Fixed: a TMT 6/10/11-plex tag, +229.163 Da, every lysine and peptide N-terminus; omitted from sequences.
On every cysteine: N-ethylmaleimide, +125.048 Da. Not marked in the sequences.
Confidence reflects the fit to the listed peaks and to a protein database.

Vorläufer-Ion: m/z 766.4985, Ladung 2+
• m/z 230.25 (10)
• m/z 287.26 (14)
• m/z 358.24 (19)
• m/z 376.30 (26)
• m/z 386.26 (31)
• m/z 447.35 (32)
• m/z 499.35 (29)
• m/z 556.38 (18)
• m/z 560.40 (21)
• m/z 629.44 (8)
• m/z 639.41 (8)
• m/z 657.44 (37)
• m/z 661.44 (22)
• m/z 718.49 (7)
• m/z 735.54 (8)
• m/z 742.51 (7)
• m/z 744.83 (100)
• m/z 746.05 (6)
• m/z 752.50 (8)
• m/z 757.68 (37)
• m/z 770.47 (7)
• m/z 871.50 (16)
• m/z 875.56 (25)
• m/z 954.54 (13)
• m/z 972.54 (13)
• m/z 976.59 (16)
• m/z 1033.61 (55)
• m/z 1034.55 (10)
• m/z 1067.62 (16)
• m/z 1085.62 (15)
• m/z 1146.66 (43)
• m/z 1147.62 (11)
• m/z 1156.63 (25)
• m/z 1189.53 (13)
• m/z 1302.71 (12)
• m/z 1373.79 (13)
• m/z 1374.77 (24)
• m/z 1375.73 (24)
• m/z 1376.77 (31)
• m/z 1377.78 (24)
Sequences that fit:
1. GVLGTITTLAK 0.99
Monoisotopic mass: 1530.9751 Da | Mass error: +4.8 ppm | Intensity explained: 68% | Bonds covered: 10 of 10 | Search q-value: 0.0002 | Source protein: Mitochondrial brown fat uncoupling protein 1 (Ucp1, P12242) | Position in protein: 57-67 | Taxon: Mus musculus | Residues the ladder does not order: none
Fragment assignments:
287.26  b1
358.24  a2 or y1-H2O
376.30  y1
386.26  b2
447.35  y2
499.35  b3
556.38  b4
560.40  y3
629.44  a5
639.41  b5-H2O
657.44  b5
661.44  y4
742.51  a6
752.50  b6-H2O
757.68  p-H2O++
770.47  b6
871.50  b7
875.56  y6
954.54  b8-H2O
972.54  b8
976.59  y7
1033.61  y8
1034.55  y8 isotope
1067.62  b9-H2O
1085.62  b9
1146.66  y9
1147.62  y9 isotope
1156.63  b10

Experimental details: Sampled organism(s): Mus musculus. Peptides were produced with trypsin as the protease. Fragment spectra were generated by CID and measured on LTQ Orbitrap Velos. Fragments were measured at unit resolution, so match them within 0.5 m/z.